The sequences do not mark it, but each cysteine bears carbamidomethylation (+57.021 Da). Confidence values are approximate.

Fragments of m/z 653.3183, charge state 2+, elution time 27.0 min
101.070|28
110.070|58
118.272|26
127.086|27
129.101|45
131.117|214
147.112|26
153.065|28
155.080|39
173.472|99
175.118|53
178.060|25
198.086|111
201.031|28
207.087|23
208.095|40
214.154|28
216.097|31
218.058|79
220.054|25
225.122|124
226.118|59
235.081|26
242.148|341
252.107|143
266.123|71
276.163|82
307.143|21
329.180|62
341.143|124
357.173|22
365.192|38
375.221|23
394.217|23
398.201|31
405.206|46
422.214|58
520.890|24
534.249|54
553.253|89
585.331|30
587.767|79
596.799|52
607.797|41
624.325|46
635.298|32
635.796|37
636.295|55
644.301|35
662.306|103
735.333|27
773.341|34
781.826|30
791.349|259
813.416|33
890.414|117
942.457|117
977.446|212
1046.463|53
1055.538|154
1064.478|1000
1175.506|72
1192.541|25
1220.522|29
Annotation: 175.118 = y1, 276.163 = y2, 405.206 = y3, 534.249 = y4, 662.306 = y5, 791.349 = y6, 890.414 = y7, 977.446 = y8, 1064.478 = y9, 1192.541 = y10, 242.148 = b2, 329.180 = b3, 773.341 = y6-H2O, 1046.463 = y9-H2O, 1175.506 = y10-NH3, 587.767 = y10-H2O++, 225.122 = b2-NH3, 398.201 = b4-H2O, 214.154 = a2, 198.086 = internal-QS-H2O, 216.097 = internal-QS, 357.173 = internal-VEQ, 101.070 = imm(Q)
Match: LQSSVEQEETR
Estimated probability: 0.99
Modified residues: none
Cleavages seen: 10 of 10
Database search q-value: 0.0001
Source protein: Kinectin-like isoform X2 (ROHU_037299, A0A498LSE6)
Residues: 987-997
Protein's organism: Labeo rohita

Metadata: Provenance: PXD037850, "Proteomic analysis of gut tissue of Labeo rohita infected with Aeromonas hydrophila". This sample is of Labeo rohita origin. The digest was prepared with trypsin. For these measurements the instrument was Orbitrap Fusion and fragmentation was done by HCD.